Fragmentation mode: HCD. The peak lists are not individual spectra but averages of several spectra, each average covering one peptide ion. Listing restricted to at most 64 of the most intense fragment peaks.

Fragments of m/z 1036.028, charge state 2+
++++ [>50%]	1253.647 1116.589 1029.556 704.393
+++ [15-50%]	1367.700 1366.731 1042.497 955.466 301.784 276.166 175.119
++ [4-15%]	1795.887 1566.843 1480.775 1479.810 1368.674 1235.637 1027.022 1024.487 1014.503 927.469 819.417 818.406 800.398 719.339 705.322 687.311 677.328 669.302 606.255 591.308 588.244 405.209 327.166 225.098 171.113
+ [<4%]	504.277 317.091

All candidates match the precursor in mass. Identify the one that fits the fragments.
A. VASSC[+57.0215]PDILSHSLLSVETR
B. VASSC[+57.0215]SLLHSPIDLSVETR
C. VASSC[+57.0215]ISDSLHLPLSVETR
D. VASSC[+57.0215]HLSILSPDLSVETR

VASSC[+57.0215]SLLHSPIDLSVETR, option B. Matched fragment ions of the b and y series: 11 for A, 19 for B, 13 for C and 14 for D.

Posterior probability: 0.99
Assigned peaks: 171.113 -> b2, 175.119 -> y1, 225.098 -> int HS, 276.166 -> y2, 327.166 -> b4-H2O, 405.209 -> y3, 504.277 -> y4, 591.308 -> y5, 677.328 -> a7, 687.311 -> b7-H2O, 704.393 -> y6, 705.322 -> b7, 800.398 -> b8-H2O, 818.406 -> b8, 819.417 -> y7, 927.469 -> a9, 955.466 -> b9, 1014.503 -> a10, 1024.487 -> b10-H2O, 1027.022 -> precursor-H2O 2+, 1029.556 -> y9, 1042.497 -> b10, 1116.589 -> y10, 1235.637 -> y11-H2O, 1253.647 -> y11, 1366.731 -> y12, 1479.810 -> y13, 1566.843 -> y14, 1795.887 -> b17